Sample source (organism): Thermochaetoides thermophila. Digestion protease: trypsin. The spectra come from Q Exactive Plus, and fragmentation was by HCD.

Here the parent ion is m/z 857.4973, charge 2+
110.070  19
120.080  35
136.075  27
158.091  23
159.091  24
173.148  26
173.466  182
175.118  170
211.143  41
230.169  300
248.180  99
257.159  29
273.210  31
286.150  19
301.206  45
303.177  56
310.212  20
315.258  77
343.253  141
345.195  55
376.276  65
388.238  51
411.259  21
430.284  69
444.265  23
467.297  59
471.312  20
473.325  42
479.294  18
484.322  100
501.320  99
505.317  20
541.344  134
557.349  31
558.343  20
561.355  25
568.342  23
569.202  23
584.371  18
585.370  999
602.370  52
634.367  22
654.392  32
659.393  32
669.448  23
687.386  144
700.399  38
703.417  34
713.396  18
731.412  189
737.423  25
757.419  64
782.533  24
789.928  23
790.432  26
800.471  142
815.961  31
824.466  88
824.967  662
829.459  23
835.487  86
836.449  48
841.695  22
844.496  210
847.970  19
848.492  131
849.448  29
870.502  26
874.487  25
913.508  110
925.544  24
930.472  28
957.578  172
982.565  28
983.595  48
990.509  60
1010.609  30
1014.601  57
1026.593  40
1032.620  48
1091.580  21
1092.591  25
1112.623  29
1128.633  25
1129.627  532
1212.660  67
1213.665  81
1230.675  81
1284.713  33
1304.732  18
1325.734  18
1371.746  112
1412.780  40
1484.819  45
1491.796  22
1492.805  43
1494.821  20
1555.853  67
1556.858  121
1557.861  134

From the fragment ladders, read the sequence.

The 2+ precursor at m/z 857.4973 corresponds to a neutral mass of 1712.980 Da.

The y-ion series, read from the C-terminus, with a start of 19.018 (water plus a proton):
y1 175.118: +156.100 = R
y? 484.322: +309.204 = an unread stretch
y? 585.370: +101.048 = T
y? 700.399: +115.029 = perhaps D
y? 757.419: +57.020 = G
y? 870.502: +113.083 = L/I
y? 1112.623: +242.121 = a gap consistent with E + L/I, or N + Q
y? 1213.665: +101.042 = T
y? 1284.713: +71.048 = A
y? 1371.746: +87.033 = S
From the final y ion to the whole peptide (MH+): 342.24 = L/I with the terminal +229.16

The b ions, taken from the N-terminus, build up from a proton (1.007):
b1 343.253: +342.246 = L/I with the terminal +229.16
b2 430.284: +87.031 = S
b3 501.320: +71.036 = A
b4 602.370: +101.050 = T
b5 731.412: +129.042 = E
b6 844.496: +113.084 = L/I
b7 957.578: +113.082 = L/I
b8 1014.601: +57.023 = G
b9 1129.627: +115.026 = perhaps D
b10 1230.675: +101.048 = T

Partial sequence: (+229.16)-LSATELLG(115.026 Da)T(309.204 Da)R. Read L as L or I.

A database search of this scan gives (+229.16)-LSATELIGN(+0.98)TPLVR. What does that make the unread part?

The gap of 115.026 is N(+0.98), calculated 115.027.
The gap of 309.204 is PLV, calculated 309.205.
Whole peptide: calculated 1712.988 Da, measured 1712.980.

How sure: confident, 99%
Ions assigned:
- y(1)-NH3, 158.091
- y(1), 175.118
- internal PL, 211.143
- intact tag, 230.169
- y(2)-NH3, 257.159
- internal PLV, 310.212
- a(1), 315.258
- b(1), 343.253
- internal TPLV, 411.259
- b(2), 430.284
- y(4)-NH3, 467.297
- a(3), 473.325
- y(4), 484.322
- b(3), 501.320
- y(5)-NH3, 568.342
- y(5), 585.370
- b(4), 602.370
- y(6), 700.399
- a(5), 703.417
- b(5)-H2O, 713.396
- b(5), 731.412
- y(7), 757.419
- b(6), 844.496
- precursor-H2O^2+, 848.492
- y(8), 870.502
- b(7), 957.578
- b(8), 1014.601
- y(10), 1112.623
- b(9), 1129.627
- b(10)-H2O, 1212.660
- y(11), 1213.665
- b(10), 1230.675
- y(12), 1284.713
- y(13), 1371.746